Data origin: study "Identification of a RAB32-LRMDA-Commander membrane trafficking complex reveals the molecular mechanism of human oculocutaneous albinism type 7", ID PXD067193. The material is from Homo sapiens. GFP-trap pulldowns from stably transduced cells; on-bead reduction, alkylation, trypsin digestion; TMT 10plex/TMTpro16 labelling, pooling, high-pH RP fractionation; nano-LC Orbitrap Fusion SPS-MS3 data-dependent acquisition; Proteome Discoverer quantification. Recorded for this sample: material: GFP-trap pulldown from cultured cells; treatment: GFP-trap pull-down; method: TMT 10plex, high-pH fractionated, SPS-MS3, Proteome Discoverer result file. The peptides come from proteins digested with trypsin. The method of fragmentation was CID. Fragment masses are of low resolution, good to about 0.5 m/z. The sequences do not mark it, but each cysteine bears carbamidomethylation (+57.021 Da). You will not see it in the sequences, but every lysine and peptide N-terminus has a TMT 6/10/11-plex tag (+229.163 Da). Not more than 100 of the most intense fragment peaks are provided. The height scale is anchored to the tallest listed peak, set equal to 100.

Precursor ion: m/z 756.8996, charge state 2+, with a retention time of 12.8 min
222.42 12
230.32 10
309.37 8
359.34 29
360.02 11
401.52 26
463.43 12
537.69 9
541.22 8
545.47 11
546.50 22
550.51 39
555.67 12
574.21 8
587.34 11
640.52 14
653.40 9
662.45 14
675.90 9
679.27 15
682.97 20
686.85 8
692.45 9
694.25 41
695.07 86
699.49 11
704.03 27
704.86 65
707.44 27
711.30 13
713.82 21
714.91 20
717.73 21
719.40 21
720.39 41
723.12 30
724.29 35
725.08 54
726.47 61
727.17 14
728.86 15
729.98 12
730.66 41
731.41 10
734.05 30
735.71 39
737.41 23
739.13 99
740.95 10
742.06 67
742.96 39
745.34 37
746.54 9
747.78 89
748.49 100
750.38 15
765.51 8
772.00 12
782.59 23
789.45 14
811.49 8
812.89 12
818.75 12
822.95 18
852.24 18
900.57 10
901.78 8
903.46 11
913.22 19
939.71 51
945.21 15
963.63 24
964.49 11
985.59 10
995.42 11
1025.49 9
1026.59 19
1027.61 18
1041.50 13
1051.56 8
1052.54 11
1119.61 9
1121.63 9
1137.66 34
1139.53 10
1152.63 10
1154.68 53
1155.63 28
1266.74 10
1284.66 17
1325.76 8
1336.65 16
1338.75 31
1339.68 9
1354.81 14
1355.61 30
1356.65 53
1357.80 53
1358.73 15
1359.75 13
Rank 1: EQSSSSQSSK (firm)
Theoretical neutral mass: 1511.7833 Da
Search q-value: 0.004
Protein: Intraflagellar transport protein 80 homolog (IFT80, Q9P2H3)
Position in protein: 762-771
Residues the ladder does not order: S6-Q7
Fragment assignments:
b(1)	359.34
y(2)	463.43
a(3)	546.50
y(3)	550.51
b(5)-NH3	731.41
parent-H2O++	747.78
y(5)	765.51
y(7)	939.71
b(7)	963.63
b(7) iso1	964.49
y(8)	1026.59
b(9)-H2O	1119.61
b(9)	1137.66
y(9)	1154.68
y(9) iso1	1155.63